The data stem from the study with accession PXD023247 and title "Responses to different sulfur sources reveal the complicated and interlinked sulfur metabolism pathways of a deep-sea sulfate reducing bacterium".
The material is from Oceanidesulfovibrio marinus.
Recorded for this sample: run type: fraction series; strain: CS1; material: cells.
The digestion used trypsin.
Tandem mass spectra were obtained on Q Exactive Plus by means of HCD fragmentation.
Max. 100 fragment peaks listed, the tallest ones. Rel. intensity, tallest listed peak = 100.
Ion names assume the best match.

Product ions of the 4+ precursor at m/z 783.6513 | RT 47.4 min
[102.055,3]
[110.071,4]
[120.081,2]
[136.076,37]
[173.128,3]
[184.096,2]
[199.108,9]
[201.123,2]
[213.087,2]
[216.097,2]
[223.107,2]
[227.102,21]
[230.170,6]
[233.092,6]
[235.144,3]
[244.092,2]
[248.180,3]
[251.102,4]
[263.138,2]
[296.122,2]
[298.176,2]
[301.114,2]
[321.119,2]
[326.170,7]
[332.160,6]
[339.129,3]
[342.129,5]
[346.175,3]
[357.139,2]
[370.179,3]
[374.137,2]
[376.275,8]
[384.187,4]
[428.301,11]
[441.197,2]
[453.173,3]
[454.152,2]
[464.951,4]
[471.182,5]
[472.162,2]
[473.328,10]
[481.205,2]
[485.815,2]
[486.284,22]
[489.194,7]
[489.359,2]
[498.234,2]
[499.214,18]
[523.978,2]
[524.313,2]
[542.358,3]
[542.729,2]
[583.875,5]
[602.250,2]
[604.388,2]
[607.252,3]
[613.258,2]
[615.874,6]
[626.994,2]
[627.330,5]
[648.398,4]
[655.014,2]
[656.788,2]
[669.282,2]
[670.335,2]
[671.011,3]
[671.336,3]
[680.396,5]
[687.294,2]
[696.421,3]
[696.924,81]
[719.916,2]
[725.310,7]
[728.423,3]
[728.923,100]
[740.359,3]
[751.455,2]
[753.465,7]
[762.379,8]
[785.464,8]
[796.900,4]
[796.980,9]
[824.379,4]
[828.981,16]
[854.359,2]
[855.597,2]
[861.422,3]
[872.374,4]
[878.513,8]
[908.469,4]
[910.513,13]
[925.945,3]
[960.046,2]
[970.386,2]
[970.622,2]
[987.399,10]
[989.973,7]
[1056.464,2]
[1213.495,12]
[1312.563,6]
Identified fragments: [(728.923, "y10^2"), (696.924, "y10-CH4SO^2"), (136.076, "immonium Y"), (486.284, "y10^3"), (227.102, "int. PE"), (499.214, "int. PTGQD"), (828.981, "y12^2"), (910.513, "y13^2"), (1213.495, "b12"), (428.301, "y5^2"), (987.399, "b10"), (473.328, "y2"), (796.980, "y12-CH4SO^2"), (199.108, "int. PT"), (785.464, "y11^2"), (376.275, "y1"), (878.513, "y13-CH4SO^2"), (489.194, "b5"), (326.170, "int. PEV"), (753.465, "y11-CH4SO^2"), (1312.563, "b13"), (233.092, "int. YS-H2O"), (230.170, "cleaved tag"), (615.874, "y8^2"), (680.396, "y9^2"), (342.129, "int. DPE"), (471.182, "b5-H2O"), (583.875, "y8-CH4SO^2"), (384.187, "int. PTGQ"), (872.374, "b9"), (251.102, "int. YS"), (648.398, "y9-CH4SO^2"), (173.128, "int. SL-CO"), (235.144, "int. VY-CO"), (542.358, "y7^2"), (102.055, "a1"), (374.137, "int. PEM(ox)"), (687.294, "b7"), (960.046, "y14^2"), (524.313, "y11^3 13C"), (472.162, "b5-NH3"), (669.282, "b7-H2O"), (244.092, "int. QD"), (485.815, "y6^2"), (602.250, "int. PEM(ox)ID"), (301.114, "int. GQD"), (213.087, "int. DP"), (263.138, "int. VY"), (523.978, "y11^3"), (970.622, "y6"), (223.107, "int. YS-CO"), (298.176, "int. SLP"), (719.916, "y10-H2O^2"), (357.139, "b4-H2O"), (216.097, "int. TN"), (441.197, "int. DPEV"), (855.597, "y5"), (201.123, "int. SL"), (854.359, "b9-H2O")]
First choice: EGSTNPTGQDPEVYSLPEM(ox)IDILRPK(tmt)
Assignment confidence: confident, 99%
Other possibilities: nothing close
Mods: oxidation on M19 and a TMT 6/10/11-plex tag on K26
Formula: C133[13C]4H220N33[15N]O47S
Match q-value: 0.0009
Measured neutral mass: 3130.576 Da
Residues the ladder does not order: E1-N5, P6-T7, G8-Q9, P11-E12, I22-R24